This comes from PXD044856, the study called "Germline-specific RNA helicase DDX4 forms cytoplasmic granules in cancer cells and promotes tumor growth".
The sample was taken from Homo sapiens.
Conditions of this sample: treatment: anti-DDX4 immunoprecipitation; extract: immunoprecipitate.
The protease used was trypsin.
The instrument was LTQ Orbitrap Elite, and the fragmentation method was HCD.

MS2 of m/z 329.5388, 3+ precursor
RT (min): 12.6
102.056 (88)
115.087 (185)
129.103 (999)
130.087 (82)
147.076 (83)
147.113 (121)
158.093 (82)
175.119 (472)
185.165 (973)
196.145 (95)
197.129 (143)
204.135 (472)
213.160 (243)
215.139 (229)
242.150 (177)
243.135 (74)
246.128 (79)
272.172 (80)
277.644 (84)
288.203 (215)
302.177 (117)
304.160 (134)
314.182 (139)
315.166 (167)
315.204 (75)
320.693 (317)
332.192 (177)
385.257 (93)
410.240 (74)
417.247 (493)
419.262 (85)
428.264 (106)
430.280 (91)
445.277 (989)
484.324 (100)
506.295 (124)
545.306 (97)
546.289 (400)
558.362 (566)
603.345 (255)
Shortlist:
1. [+43.0058]-VKLPSGSKK: 0.35
Observed mass: 985.595 Da
Peaks accounted for:
102.056 (88) <n/a>
115.087 (185) <a1>
129.103 (999) <y1-H2O>
130.087 (82) <y1-NH3>
147.076 (83) <n/a>
147.113 (121) <y1>
158.093 (82) <n/a>
175.119 (472) <n/a>
185.165 (973) <n/a>
196.145 (95) <n/a>
197.129 (143) <n/a>
204.135 (472) <n/a>
213.160 (243) <n/a>
215.139 (229) <n/a>
242.150 (177) <n/a>
243.135 (74) <n/a>
246.128 (79) <n/a>
272.172 (80) <n/a>
277.644 (84) <n/a>
288.203 (215) <n/a>
302.177 (117) <y6++>
304.160 (134) <n/a>
314.182 (139) <n/a>
315.166 (167) <n/a>
315.204 (75) <n/a>
320.693 (317) <n/a>
332.192 (177) <n/a>
385.257 (93) <n/a>
410.240 (74) <n/a>
417.247 (493) <n/a>
419.262 (85) <y4>
428.264 (106) <n/a>
430.280 (91) <n/a>
445.277 (989) <n/a>
484.324 (100) <n/a>
506.295 (124) <y5>
545.306 (97) <n/a>
546.289 (400) <n/a>
558.362 (566) <n/a>
603.345 (255) <y6>